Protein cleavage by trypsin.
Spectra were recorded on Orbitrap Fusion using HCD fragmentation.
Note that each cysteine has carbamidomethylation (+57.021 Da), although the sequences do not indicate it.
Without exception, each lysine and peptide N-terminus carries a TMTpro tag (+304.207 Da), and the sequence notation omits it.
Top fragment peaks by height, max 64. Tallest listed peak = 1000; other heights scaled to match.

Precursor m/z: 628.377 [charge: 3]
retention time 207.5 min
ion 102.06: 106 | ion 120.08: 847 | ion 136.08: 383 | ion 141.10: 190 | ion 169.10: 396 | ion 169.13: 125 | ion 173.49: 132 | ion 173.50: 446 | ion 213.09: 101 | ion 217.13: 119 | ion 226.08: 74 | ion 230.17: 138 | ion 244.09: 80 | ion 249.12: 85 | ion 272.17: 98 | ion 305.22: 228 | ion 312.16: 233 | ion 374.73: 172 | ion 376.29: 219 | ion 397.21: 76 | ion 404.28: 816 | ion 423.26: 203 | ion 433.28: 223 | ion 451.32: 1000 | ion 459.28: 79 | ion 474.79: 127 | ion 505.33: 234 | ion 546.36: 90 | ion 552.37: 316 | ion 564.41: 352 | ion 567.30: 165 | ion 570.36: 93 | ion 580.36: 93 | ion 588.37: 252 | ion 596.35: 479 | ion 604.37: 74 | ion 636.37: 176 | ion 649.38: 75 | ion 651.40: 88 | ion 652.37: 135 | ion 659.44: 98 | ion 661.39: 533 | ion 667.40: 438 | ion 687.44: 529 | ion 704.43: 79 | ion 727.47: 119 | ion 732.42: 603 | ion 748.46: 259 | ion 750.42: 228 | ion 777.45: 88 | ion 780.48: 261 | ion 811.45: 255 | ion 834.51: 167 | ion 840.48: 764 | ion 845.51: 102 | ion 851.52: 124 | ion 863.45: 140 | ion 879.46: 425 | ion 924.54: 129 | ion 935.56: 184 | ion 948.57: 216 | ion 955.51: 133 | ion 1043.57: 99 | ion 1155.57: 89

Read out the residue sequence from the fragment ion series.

Precursor at m/z 628.377 and 3+, hence neutral mass 1882.109 Da.

The y ions, taken from the C-terminus, build up from water plus a proton (19.018):
y1 451.32: +432.30 = K(+304.21)
y2 552.37: +101.05 = T
y3 667.40: +115.03 = D
y4 780.48: +113.08 = L/I
y5 851.52: +71.04 = A
y6 948.57: +97.05 = P
Last y -> MH+ (whole peptide): 934.55 = an unassigned stretch

b ions read from the N-terminal end; the starting point is a proton (1.007):
b1 404.28: +403.27 = V with the terminal +304.21
b3 588.37: +184.09 = tentatively P + S, order unknown
b4 687.44: +99.07 = V
b5 834.51: +147.07 = F
b6 935.56: +101.05 = T

That gives V[184.09]VFTPALDTK; these steps do not settle the rest. Any L could be I.

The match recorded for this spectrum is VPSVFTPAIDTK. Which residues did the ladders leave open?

PS accounts for the 184.09 gap (calc. 184.085).
The whole peptide comes to 1882.106 Da, against 1882.109 measured.

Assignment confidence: 99%
Annotation: 451.32 [y1+], 120.08 [imm F], 404.28 [b1+], 687.44 [b4+], 667.40 [y3+], 552.37 [y2+], 780.48 [y4+], 588.37 [b3+], 305.22 [intact tag], 376.29 [a1+], 948.57 [y6+], 935.56 [b6+], 834.51 [b5+], 474.79 [y6++], 851.52 [y5+], 659.44 [a4+], 570.36 [b3-H2O+], 397.21 [internal PAID], 649.38 [y3-H2O+]